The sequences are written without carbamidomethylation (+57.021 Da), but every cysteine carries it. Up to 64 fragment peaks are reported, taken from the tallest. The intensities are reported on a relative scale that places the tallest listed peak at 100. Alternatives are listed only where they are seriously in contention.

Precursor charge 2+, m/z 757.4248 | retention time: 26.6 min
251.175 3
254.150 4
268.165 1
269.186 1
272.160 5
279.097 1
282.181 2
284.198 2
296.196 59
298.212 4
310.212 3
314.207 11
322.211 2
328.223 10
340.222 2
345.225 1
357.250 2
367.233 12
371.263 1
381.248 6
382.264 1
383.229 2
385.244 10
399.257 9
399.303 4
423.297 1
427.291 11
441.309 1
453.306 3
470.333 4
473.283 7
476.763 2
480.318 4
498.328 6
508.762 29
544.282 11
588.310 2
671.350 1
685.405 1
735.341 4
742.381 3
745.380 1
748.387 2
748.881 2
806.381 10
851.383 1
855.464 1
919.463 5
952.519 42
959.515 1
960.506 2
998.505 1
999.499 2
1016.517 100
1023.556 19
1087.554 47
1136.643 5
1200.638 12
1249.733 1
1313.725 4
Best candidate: VTLIAPIAM[Oxidation]DQGLR (confidence 0.99)
Modifications: oxidation on M9
Formula: C66H116N18O20S
Error: +1.1 ppm
Share of listed intensity explained: 85%
Observed mass: 1512.835 Da
Marked peaks: internal IAP 282.18; b3-H2O 296.20; internal LIA 298.21; internal TLI-H2O 310.21; b3 314.21; internal TLI 328.22; y3 345.23; internal TLIA 399.26; b4 427.29; a5 470.33; y4 473.28; y9-CH4SO^2 476.76; b5-H2O 480.32; b5 498.33; y9^2 508.76; y10^2 544.28; y5 588.31; y6-CH4SO 671.35; y6 735.34; y7-CH4SO 742.38; y7 806.38; y8-CH4SO 855.46; y8 919.46; y9-CH4SO 952.52; y9-H2O 998.51; y9-NH3 999.50; y9 1016.52; b10-H2O 1023.56; y10 1087.55; y11-CH4SO 1136.64; y11 1200.64; y12 1313.73

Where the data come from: Digestion was done with trypsin. Spectra were acquired by HCD fragmentation; the instrument was Orbitrap Exploris 480.